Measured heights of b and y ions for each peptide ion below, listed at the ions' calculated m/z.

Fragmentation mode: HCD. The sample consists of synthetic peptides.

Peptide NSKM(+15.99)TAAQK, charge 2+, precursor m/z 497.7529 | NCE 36
- 147.113, 100 y1
- 202.082, 14 b2
- 275.171, 12 y2
- 330.177, 3 b3
- 346.208, 13 y3
- 397.215, 18 y7^2
- 417.246, 16 y4
- 440.731, 15 y8^2
- 518.293, 23 y5
- 649.297, 5 b6
- 665.329, 34 y6
- 720.334, 5 b7
- 793.424, 5 y7

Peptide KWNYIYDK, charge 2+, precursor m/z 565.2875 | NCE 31
- 147.113, 43 y1
- 262.140, 50 y2
- 315.182, 8 b2
- 425.203, 60 y3
- 429.224, 5 b3
- 501.240, 1 y7^2
- 538.287, 22 y4
- 592.288, 12 b4
- 701.350, 23 y5
- 705.372, 20 b5
- 815.393, 74 y6
- 868.435, 11 b6
- 983.462, 20 b7
- 1001.473, 100 y7

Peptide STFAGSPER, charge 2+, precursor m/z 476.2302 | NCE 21
- 189.087, 42 b2
- 336.155, 27 b3
- 382.190, 99 y7^2
- 401.214, 19 y3
- 407.193, 26 b4
- 432.714, 10 y8^2
- 464.214, 4 b5
- 488.246, 13 y4
- 545.268, 100 y5
- 616.305, 80 y6
- 763.373, 75 y7

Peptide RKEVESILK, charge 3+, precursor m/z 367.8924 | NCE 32
- 143.105, 4 b2^2
- 147.113, 100 y1
- 187.144, 1 y3^2
- 207.627, 24 b3^2
- 230.660, 1 y4^2
- 257.161, 14 b4^2
- 260.197, 89 y2
- 285.203, 37 b2
- 321.682, 6 b5^2
- 344.716, 1 y6^2
- 365.198, 21 b6^2
- 373.281, 12 y3
- 414.246, 66 b3
- 421.740, 6 b7^2
- 460.313, 42 y4
- 473.284, 1 y8^2
- 478.282, 1 b8^2
- 513.314, 16 b4
- 589.356, 24 y5
- 642.357, 20 b5
- 688.424, 4 y6
- 729.389, 43 b6
- 817.467, 1 y7
- 842.473, 17 b7

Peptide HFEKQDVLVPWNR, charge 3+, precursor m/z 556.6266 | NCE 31
- 175.119, 4 y1
- 285.135, 7 b2
- 286.651, 22 y4^2
- 289.162, 2 y2
- 335.669, 1 b5^2
- 336.185, 2 y5^2
- 393.182, 15 b6^2
- 414.177, 4 b3
- 442.717, 18 b7^2
- 475.241, 6 y3
- 499.259, 12 b8^2
- 542.272, 4 b4
- 548.793, 4 b9^2
- 572.294, 100 y4
- 627.851, 1 y10^2
- 670.331, 3 b5
- 671.362, 24 y5
- 692.373, 1 y11^2
- 747.380, 1 b12^2
- 765.907, 1 y12^2
- 784.446, 22 y6
- 785.358, 4 b6
- 883.515, 3 y7
- 884.426, 4 b7
- 997.510, 5 b8
- 998.542, 5 y8
- 1096.579, 2 b9
- 1126.600, 1 y9

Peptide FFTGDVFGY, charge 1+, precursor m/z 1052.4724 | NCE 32
- 239.103, 16 y2
- 295.144, 100 b2
- 386.171, 39 y3
- 396.192, 31 b3
- 568.240, 65 b5
- 667.309, 33 b6

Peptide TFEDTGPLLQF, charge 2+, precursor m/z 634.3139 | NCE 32
- 166.086, 100 y1
- 249.123, 26 b2
- 294.145, 19 y2
- 651.262, 33 b6
- 861.399, 35 b8

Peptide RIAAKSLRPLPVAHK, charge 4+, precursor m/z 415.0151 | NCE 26
- 147.113, 35 y1
- 178.108, 1 y3^2
- 270.192, 13 b2
- 270.684, 8 b5^2
- 276.169, 19 y5^2
- 284.172, 14 y2
- 299.531, 10 b8^3
- 314.200, 11 b6^2
- 331.882, 6 b9^3
- 332.711, 2 y6^2
- 341.230, 29 b3
- 355.209, 26 y3
- 369.577, 43 b10^3
- 370.742, 1 b7^2
- 373.233, 6 y10^3
- 381.237, 1 y7^2
- 401.928, 55 b11^3
- 412.267, 100 b4
- 415.931, 10 y11^3
- 434.950, 9 b12^3
- 439.610, 3 y12^3
- 448.793, 10 b8^2
- 454.277, 17 y4
- 458.630, 6 b13^3
- 459.288, 4 y8^2
- 463.289, 1 y13^3
- 497.319, 6 b9^2
- 504.316, 17 b14^3
- 515.830, 16 y9^2
- 540.362, 18 b5
- 551.330, 27 y5
- 553.861, 57 b10^2
- 559.346, 95 y10^2
- 623.393, 8 y11^2
- 651.922, 15 b12^2
- 658.912, 2 y12^2
- 687.441, 64 b13^2
- 761.467, 2 y7

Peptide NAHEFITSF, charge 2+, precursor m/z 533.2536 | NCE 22
- 166.086, 86 y1
- 253.118, 100 y2
- 354.166, 25 y3
- 407.198, 3 b7^2
- 450.714, 7 b8^2
- 452.189, 7 b4
- 599.257, 20 b5
- 712.341, 57 b6
- 813.389, 57 b7
- 900.421, 30 b8

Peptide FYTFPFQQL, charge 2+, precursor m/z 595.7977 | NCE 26
- 132.102, 27 y1
- 260.160, 32 y2
- 311.139, 38 b2
- 412.187, 55 b3
- 632.340, 100 y5
- 656.308, 11 b5
- 779.409, 11 y6
- 803.376, 12 b6
- 931.435, 10 b7
- 1059.493, 10 b8

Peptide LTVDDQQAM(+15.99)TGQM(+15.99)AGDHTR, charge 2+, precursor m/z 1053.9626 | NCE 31
- 175.119, 32 y1
- 215.139, 27 b2
- 276.167, 48 y2
- 413.226, 100 y3
- 429.234, 18 b4
- 528.253, 21 y4
- 544.261, 18 b5
- 585.274, 41 y5
- 656.311, 36 y6
- 672.320, 21 b6
- 800.378, 24 b7
- 803.346, 28 y7
- 839.849, 15 y15^2
- 988.427, 32 y9
- 1089.474, 49 y10
- 1236.510, 20 y11
- 1307.547, 41 y12

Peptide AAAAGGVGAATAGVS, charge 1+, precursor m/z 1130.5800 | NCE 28
- 214.119, 9 b3
- 285.156, 20 b4
- 333.177, 8 y4
- 342.177, 30 b5
- 399.199, 32 b6
- 498.267, 69 b7
- 555.289, 68 b8
- 626.326, 100 b9
- 633.320, 21 y8
- 697.363, 67 b10
- 798.410, 57 b11
- 846.432, 14 y11
- 869.448, 25 b12
- 926.469, 35 b13
- 1025.537, 26 b14